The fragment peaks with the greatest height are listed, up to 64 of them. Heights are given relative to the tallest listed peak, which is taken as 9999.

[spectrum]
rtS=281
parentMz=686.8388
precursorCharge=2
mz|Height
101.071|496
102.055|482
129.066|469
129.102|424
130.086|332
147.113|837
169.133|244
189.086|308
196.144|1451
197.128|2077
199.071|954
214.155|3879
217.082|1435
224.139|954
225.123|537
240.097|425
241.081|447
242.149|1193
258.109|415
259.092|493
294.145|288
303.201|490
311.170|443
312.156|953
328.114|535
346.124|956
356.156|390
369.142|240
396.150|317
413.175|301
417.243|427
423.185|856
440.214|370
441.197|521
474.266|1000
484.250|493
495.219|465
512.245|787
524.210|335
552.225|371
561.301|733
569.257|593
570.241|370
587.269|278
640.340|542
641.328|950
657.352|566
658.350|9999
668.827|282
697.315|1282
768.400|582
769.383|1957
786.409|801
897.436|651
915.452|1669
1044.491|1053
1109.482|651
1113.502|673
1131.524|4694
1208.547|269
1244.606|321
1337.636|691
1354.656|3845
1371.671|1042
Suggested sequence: QLSEEQPSGNGVK - 0.99
Modified residues: none; Matched intensity: 77%; Bonds covered: 11 of 12; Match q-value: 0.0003; Measured neutral mass: 1371.663 Da; Residues the ladder does not order: G11-V12
Fragment ions: a1 (101.071); imm E (102.055); y1-18 (129.102); y1-17 (130.086); y1 (147.113); internal SE-28 (189.086); internal SE-18 (199.071); a2 (214.155); internal SE (217.082); b2-18 (224.139); b2-17 (225.123); internal EQ-18 (240.097); internal EE-18 (241.081); b2 (242.149); internal EQ (258.109); internal EE (259.092); y3 (303.201); b3-18 (311.170); b3-17 (312.156); internal SEE-18 (328.114); internal SEE (346.124); internal PSGN (356.156); internal PSGNG (413.175); y4 (417.243); b4-18 (440.214); b4-17 (441.197); y5 (474.266); internal PSGNGV (512.245); y6 (561.301); b5-18 (569.257); b5-17 (570.241); b5 (587.269); y7-18 (640.340); y7-17 (641.328); y7 (658.350); b6-18 (697.315); y8-18 (768.400); y8-17 (769.383); y8 (786.409); y9-18 (897.436); y9 (915.452); y10 (1044.491); b11-18 (1109.482); y11 (1131.524); b12-18 (1208.547); y12 (1244.606)

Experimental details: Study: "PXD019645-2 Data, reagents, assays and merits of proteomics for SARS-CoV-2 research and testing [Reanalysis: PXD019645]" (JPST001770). The protease here was trypsin. Spectra from Orbitrap Fusion Lumos.